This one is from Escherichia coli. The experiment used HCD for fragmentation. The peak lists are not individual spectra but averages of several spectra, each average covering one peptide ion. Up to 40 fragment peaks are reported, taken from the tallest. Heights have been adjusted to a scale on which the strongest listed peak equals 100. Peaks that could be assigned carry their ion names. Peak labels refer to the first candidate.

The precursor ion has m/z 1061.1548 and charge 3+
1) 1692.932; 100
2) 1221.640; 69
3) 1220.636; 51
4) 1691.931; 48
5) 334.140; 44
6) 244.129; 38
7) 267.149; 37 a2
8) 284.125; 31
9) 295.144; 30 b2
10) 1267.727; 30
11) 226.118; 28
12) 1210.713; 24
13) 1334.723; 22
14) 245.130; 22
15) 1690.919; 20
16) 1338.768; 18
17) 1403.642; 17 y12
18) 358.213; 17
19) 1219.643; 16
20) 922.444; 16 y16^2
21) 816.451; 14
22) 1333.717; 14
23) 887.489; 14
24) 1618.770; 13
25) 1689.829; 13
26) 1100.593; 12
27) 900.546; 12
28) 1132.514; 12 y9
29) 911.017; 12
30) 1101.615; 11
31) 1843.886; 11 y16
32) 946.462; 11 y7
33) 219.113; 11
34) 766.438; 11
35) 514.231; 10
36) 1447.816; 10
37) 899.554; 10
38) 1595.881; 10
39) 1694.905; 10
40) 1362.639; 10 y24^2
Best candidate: FFYPADFTFVCPTELGDVADHYEELQK
Conf.: 60%
Not ruled out: none of these 40%